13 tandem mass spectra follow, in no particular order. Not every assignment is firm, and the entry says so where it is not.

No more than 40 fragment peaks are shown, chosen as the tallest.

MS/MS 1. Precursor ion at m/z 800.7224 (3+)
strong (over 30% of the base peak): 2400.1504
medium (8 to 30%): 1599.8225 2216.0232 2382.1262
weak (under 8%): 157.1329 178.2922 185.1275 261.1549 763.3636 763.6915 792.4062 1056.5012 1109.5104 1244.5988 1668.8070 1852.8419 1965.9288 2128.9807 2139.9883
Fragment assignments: {"a2+": 157.1329, "b2+": 185.1275, "y16+": 1852.8419, "y17+": 1965.9288, "y18+": 2128.9807, "y19+": 2216.0232, "p+": 2400.1504}
Likeliest peptide: LASYLDKVRALEEANADLEVK with an iron(III) ion in place of three protons (+52.911 Da) (unlocalised)
Certainty: 0.40
Other candidates: other (confidence 0.60)
Neutral mass: 2399.145 Da

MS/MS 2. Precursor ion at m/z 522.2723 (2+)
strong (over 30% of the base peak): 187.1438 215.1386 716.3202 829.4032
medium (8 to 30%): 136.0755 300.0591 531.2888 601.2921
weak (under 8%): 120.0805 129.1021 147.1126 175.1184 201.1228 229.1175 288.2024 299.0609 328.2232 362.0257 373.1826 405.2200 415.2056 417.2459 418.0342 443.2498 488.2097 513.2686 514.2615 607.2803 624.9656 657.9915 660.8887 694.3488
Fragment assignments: {"y1+": 175.1184, "a2+": 187.1438, "internal-LD-CO": 201.1228, "b2+": 215.1386, "internal-LD": 229.1175, "b3+": 328.2232, "y3+": 373.1826, "y7++": 415.2056, "b4+": 443.2498, "y4+": 488.2097, "p-H2O++": 513.2686, "y5+": 601.2921, "y6+": 716.3202, "y7+": 829.4032}
Likeliest peptide: TLLDIDN[Ammonia-loss]TR
Certainty: 0.70
Other candidates: other (confidence 0.30)
Neutral mass: 1042.530 Da

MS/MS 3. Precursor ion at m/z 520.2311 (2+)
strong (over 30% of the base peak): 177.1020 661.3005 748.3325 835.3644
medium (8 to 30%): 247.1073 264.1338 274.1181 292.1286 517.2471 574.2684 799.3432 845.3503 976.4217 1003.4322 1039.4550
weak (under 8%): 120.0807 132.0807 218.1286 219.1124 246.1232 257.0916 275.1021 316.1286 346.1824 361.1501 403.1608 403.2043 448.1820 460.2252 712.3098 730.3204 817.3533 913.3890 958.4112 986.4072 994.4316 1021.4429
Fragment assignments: {"imm. F": 120.0807, "a1+": 177.1020, "a2+": 264.1338, "b2-H2O+": 274.1181, "b2+": 292.1286, "y4+": 346.1824, "b3-H2O+": 361.1501, "y5+": 403.2043, "b4-H2O+": 448.1820, "y6+": 460.2252, "y7+": 517.2471, "y8+": 574.2684, "y9+": 661.3005, "y10-H2O+": 730.3204, "y10+": 748.3325, "y11-H2O+": 817.3533, "y11+": 835.3644, "p+": 1039.4550}
Likeliest peptide: [Carbamidomethyl]-FSSSGGGGGGGR
Certainty: 0.75
Other candidates: other (confidence 0.25)
Neutral mass: 1038.448 Da

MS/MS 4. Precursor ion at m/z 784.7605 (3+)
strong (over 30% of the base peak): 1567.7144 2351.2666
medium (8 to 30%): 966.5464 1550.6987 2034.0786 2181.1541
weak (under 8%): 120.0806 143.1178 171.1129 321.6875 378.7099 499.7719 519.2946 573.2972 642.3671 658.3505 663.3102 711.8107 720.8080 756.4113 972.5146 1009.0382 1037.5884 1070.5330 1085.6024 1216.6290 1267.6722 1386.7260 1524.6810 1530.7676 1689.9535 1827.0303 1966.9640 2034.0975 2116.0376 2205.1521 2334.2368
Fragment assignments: {"a2+": 143.1178, "b2+": 171.1129, "y5++": 321.6875, "y6++": 378.7099, "y9++": 519.2946, "y5+": 642.3671, "b12++": 658.3505, "b6+": 663.3102, "y6+": 756.4113, "y8+": 966.5464, "b9+": 972.5146, "y9+": 1037.5884, "b10+": 1085.6024, "y11+": 1267.6722, "b13+": 1386.7260, "y15+": 1689.9535, "y16+": 1827.0303}
Likeliest peptide: VAPEEHPVLLTEAPLNPK[Carbamidomethyl]ANR
Certainty: 0.35
Other candidates: other (confidence 0.65)
Neutral mass: 2351.260 Da

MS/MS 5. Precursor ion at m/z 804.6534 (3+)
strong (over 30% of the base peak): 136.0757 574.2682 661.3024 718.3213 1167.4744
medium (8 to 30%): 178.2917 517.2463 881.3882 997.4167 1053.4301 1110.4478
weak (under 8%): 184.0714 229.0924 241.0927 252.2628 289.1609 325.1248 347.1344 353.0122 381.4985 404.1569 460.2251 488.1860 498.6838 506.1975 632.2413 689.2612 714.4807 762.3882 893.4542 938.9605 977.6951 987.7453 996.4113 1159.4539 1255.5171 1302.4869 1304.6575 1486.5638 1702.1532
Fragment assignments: {"imm. Y": 136.0757, "b4+": 229.0924, "y3+": 289.1609, "b6-H2O+": 325.1248, "y6+": 460.2251, "b7-H2O+": 488.1860, "b7+": 506.1975, "y7+": 517.2463, "y8+": 574.2682, "b9-H2O+": 632.2413, "y9+": 661.3024, "b10-H2O+": 689.2612, "y10+": 718.3213, "y11+": 881.3882, "y12+": 996.4113, "y13+": 1053.4301, "y14+": 1110.4478, "y15+": 1167.4744, "b17+": 1302.4869}
Likeliest peptide: GGGGGGYGSGGSSYGSGGGS[Formyl]YGSGGGGGGGR
Certainty: 0.40
Other candidates: other (confidence 0.60)
Neutral mass: 2410.938 Da

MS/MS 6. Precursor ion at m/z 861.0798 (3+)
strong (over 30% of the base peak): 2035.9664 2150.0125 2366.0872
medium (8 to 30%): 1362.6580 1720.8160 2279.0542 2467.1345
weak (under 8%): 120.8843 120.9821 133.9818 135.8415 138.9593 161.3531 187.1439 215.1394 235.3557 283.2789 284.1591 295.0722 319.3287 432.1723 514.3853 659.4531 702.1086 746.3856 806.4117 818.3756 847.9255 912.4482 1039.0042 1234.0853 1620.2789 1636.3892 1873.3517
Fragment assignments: no ion series assigned
Likeliest peptide: no peptide assigned
Neutral mass: 2580.218 Da

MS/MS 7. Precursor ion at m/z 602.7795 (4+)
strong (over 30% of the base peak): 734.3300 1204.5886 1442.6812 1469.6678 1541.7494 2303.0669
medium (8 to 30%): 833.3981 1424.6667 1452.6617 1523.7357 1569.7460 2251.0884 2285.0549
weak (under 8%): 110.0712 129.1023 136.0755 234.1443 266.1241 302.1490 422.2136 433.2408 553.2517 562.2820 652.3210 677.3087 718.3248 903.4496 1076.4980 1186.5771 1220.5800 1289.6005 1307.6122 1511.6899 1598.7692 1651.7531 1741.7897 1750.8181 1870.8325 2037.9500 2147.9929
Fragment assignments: no ion series assigned
Likeliest peptide: no confident match
Neutral mass: 2407.089 Da

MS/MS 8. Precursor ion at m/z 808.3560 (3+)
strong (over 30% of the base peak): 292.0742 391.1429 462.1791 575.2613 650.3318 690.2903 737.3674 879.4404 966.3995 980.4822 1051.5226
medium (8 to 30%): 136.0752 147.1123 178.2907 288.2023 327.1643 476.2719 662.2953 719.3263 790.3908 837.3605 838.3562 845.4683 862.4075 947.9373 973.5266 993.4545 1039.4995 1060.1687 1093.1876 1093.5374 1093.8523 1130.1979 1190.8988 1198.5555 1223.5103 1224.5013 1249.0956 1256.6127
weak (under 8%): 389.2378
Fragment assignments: {"imm. Y": 136.0752, "y1+": 147.1123, "y3+": 389.2378, "y4+": 476.2719, "y6+": 650.3318, "y7+": 737.3674, "y8-H2O+": 790.3908, "y9-NH3+": 862.4075, "y9+": 879.4404, "y10+": 980.4822, "y11+": 1051.5226, "b10-H2O+": 1223.5103}
Likeliest peptide: C[Carbamidomethyl]YVALDFENEMATAASSSSLEK
Certainty: 0.90
Chemical formula: C102H159N25O39S2 | Backbone bonds with an ion: 8 of 21 | Neutral mass: 2422.046 Da

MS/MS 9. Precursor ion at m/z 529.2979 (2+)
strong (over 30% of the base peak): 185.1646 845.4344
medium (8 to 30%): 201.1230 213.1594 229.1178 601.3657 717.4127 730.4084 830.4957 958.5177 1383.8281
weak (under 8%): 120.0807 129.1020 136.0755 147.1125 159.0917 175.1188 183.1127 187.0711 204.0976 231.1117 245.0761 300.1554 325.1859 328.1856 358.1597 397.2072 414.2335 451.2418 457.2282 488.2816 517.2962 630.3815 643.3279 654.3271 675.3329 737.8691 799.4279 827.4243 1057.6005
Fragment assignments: {"y1+": 175.1188, "a2+": 185.1646, "internal-LD-CO": 201.1230, "b2+": 213.1594, "internal-LD": 229.1178, "internal-DE": 245.0761, "b3+": 328.1856, "internal-LDE": 358.1597, "b4+": 457.2282, "y4+": 488.2816, "y5+": 601.3657, "y6+": 730.4084, "y7-H2O+": 827.4243, "y7+": 845.4344, "y8+": 958.5177}
Likeliest peptide: VLDELT[Formyl]LAR
Certainty: 0.85
Other candidates: other (confidence 0.15)
Chemical formula: C46H80N12O16 | Backbone bonds with an ion: 6 of 8 | Neutral mass: 1056.581 Da

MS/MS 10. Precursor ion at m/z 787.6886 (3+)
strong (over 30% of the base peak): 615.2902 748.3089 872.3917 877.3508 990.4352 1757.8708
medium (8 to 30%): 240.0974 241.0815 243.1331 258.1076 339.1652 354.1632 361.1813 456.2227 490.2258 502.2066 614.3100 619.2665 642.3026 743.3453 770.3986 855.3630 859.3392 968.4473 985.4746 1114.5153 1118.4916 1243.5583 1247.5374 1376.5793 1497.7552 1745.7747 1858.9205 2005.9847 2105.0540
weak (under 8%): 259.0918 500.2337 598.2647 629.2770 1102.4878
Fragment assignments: {"internal-QE-H2O": 240.0974, "internal-EE-H2O": 241.0815, "internal-EL": 243.1331, "internal-QE": 258.1076, "internal-EE": 259.0918, "y3+": 361.1813, "y4+": 490.2258, "internal-QELE": 500.2337, "b4+": 502.2066, "b5-NH3+": 598.2647, "b5+": 615.2902, "y5+": 619.2665, "b6+": 743.3453, "y6+": 748.3089, "b7-NH3+": 855.3630, "y7-H2O+": 859.3392, "b7+": 872.3917, "y7+": 877.3508, "b8-NH3+": 968.4473, "b8+": 985.4746, "y8+": 990.4352, "b9+": 1114.5153, "y9+": 1118.4916, "b10+": 1243.5583, "y10+": 1247.5374, "y11+": 1376.5793}
Likeliest peptide: MQQNIQELEEQLEEEES[Formyl]AR
Certainty: 0.85
Other candidates: other (confidence 0.15)
Chemical formula: C95H153N27O41S | Backbone bonds with an ion: 13 of 18 | Neutral mass: 2360.044 Da

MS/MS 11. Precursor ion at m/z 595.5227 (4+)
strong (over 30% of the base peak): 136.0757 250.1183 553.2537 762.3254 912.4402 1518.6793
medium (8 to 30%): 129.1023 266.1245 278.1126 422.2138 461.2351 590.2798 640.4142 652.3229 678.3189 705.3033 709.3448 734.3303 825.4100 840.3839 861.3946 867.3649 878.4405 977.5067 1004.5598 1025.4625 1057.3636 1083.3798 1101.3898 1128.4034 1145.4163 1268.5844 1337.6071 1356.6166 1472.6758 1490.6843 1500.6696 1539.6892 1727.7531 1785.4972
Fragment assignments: {"y1-H2O+": 129.1023, "imm. Y": 136.0757, "b2+": 266.1245, "b4+": 422.2138, "y4+": 461.2351, "b5+": 553.2537, "y5+": 590.2798, "b6+": 652.3229, "b13++": 678.3189, "y6+": 705.3033, "b7+": 709.3448, "y7+": 762.3254, "b8+": 840.3839, "y8+": 861.3946, "b10+": 1025.4625, "b12+": 1268.5844, "b13-H2O+": 1337.6071, "a14+": 1490.6843, "b14-H2O+": 1500.6696, "b14+": 1518.6793, "y14+": 1539.6892, "y16+": 1727.7531}
Likeliest peptide: HQGVMVGMGQKDSYVGDEAQS[Formyl]K
Certainty: 0.85
Other candidates: other (confidence 0.15)
Chemical formula: C98H155N29O36S2 | Backbone bonds with an ion: 14 of 21 | Neutral mass: 2378.062 Da

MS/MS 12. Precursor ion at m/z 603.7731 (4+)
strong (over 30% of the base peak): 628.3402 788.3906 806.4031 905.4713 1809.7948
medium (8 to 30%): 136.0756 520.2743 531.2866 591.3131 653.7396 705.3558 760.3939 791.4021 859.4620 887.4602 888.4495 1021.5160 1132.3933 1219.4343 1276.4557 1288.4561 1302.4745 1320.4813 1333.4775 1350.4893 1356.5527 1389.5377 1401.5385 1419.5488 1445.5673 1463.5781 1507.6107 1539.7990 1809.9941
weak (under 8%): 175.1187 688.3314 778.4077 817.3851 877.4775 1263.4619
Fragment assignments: no ion series assigned
Likeliest peptide: no confident match
Neutral mass: 2411.063 Da

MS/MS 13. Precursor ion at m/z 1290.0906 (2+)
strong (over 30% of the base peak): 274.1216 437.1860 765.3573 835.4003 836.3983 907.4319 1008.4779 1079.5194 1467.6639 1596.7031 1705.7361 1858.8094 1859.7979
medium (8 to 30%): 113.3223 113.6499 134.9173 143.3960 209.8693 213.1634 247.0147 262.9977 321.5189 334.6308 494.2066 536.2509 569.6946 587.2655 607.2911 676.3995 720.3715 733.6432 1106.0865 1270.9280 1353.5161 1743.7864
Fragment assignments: {"b2+": 274.1216, "b3+": 437.1860, "internal-C[Carbamidomethyl]YVA": 494.2066, "b4+": 536.2509, "b5+": 607.2911, "b6+": 720.3715, "b14-NH3+": 1596.7031, "y18+": 1859.7979}
Likeliest peptide: LC[Carbamidomethyl]YVALGFEQEMATAASSSSLEKS
Certainty: 0.60
Other candidates: other (confidence 0.40)
Neutral mass: 2578.167 Da

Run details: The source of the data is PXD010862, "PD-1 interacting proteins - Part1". Derived from Mus musculus. Enzyme: trypsin. Instrument of acquisition: Orbitrap Fusion Lumos. The software merged each recognised isotope cluster into one peak at charge 1.